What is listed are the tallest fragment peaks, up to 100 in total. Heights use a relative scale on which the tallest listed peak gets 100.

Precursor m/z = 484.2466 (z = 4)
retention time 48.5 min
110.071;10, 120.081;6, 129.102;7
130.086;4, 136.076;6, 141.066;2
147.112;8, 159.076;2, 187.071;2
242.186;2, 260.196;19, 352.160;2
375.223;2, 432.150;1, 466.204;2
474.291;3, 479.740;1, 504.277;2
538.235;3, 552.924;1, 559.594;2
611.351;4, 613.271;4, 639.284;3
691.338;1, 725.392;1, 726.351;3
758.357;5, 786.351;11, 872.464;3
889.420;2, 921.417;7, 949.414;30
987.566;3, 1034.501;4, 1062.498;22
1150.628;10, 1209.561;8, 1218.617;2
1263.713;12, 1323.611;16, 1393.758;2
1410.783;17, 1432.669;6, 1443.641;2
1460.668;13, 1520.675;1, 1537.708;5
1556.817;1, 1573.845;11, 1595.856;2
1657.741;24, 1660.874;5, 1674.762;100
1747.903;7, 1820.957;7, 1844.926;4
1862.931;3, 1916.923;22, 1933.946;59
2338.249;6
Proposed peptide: HERDTFYIFNHVDIK (0.99)
Molecular formula: C89H128N24O25 | Error: +4.7 ppm | Share of listed intensity explained: 73% | Bond coverage: 11 of 14 | Observed mass: 1932.957 Da
Peaks accounted for:
  110.071 imm H
  120.081 imm F
  129.102 y1-H2O
  130.086 y1-NH3
  136.076 imm Y
  147.112 y1
  242.186 y2-H2O
  260.196 y2
  352.160 internal HVD
  375.223 y3
  466.204 b7-H2O 2+
  474.291 y4
  479.740 precursor-H2O 4+
  538.235 b4
  611.351 y5
  639.284 b5
  725.392 y6
  758.357 a6
  786.351 b6
  872.464 y7
  921.417 a7
  949.414 b7
  1034.501 a8
  1062.498 b8
  1209.561 b9
  1323.611 b10
  1432.669 a11
  1443.641 b11-NH3
  1460.668 b11
  1657.741 b13-NH3
  1674.762 b13
  1933.946 precursor

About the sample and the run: The sample was sourced from Bos taurus. Peptides analyzed as is, no protease digest.